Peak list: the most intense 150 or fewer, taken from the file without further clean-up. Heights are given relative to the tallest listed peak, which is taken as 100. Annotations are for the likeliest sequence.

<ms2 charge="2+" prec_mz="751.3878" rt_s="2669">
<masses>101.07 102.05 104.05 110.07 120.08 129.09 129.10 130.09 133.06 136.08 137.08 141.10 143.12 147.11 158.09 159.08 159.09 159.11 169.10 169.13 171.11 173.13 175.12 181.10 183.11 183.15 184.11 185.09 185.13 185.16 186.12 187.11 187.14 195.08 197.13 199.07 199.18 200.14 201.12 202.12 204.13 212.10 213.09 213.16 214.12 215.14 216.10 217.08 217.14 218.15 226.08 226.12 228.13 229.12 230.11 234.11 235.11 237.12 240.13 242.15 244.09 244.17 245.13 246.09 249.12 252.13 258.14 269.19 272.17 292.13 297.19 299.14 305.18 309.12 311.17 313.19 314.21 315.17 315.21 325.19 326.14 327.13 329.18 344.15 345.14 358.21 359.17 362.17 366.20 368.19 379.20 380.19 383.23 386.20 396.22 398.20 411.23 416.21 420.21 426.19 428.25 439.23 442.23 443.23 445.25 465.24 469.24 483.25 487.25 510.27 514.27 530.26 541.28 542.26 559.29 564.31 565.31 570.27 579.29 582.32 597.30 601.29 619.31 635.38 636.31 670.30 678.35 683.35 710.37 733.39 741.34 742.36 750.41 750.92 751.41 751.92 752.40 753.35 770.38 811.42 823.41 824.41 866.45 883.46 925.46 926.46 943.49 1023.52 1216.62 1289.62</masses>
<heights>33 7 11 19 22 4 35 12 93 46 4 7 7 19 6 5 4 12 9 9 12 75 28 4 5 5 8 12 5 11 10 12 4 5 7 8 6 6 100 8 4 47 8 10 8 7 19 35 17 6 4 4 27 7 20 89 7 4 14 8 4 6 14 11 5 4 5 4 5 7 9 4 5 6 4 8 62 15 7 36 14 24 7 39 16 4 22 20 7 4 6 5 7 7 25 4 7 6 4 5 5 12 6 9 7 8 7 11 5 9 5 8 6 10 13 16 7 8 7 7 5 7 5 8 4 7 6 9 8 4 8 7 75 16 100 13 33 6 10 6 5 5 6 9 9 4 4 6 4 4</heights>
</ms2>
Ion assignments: 133.06 y1 +N, 234.11 y2 +T, 362.17 y3 +Q, 619.31 y6 +ASV, 943.49 y9 +PNI, 201.12 b2 +TV, 314.21 b3 +L, 445.25 b4 +M, 559.29 b5 +N, 770.38 b7 +PN, 883.46 b8 +I, 216.10 y2-H2O, 217.08 y2-NH3, 344.15 y3-H2O, 345.14 y3-NH3, 443.23 y4-H2O, 530.26 y5-H2O, 601.29 y6-H2O, 925.46 y9-H2O, 183.11 b2-H2O, 541.28 b5-H2O, 542.26 b5-NH3, 753.35 b7-NH3, 866.45 b8-NH3, 1023.52 b10-H2O, 173.13 a2, 159.08 internal AS, 159.11 internal SV-CO, 169.10 internal SV-H2O, 184.11 internal NP-CO, 185.13 internal IA, 185.16 internal VL-CO, 187.11 internal SV, 200.14 internal NI-CO, 212.10 internal NP, 213.16 internal VL, 217.14 internal LM-CO, 228.13 internal NI, 230.11 internal QT, 240.13 internal ASV-H2O, 245.13 internal LM, 246.09 internal MN, 258.14 internal ASV, 311.17 internal VQT-H2O, 315.17 internal SVQ, 325.19 internal PNI, 326.14 internal NPN, 329.18 internal VQT, 359.17 internal LMN, 386.20 internal NIAS, 396.22 internal PNIA, 416.21 internal SVQT, 439.23 internal NPNI, 483.25 internal PNIAS, 582.32 internal PNIASV, 101.07 Imm-Q, 104.05 Imm-M, 235.11 y2 iso1, 315.21 b3 iso1, 926.46 y9-H2O iso1
Candidates: {"TVLMNPNIASVQTN": "99%"}
Mods: none | Precursor mass error: +0.3 ppm | Matched intensity: 55% | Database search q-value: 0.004 | From protein: Carbamoyl-phosphate synthase [ammonia], mitochondrial (Cps1, Q8C196) | Residues: 459-472

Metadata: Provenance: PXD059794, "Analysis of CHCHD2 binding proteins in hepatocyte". The sample derives from Mus musculus. The study seeks proteins that bind CHCHD2 in liver cells. Human CHCHD2 was overexpressed in primary mouse hepatocytes by adenovirus, and lysates were immunoprecipitated with an anti-CHCHD2 antibody or with rabbit IgG as a control. Bound proteins were identified by proteomics. Sample details: material: primary hepatocytes; genotype: overexpression of human CHCHD2 (adenovirus); extract: co-immunoprecipitation eluate. Digestion enzyme: trypsin. The mass spectrometer used for acquisition was Q Exactive HF.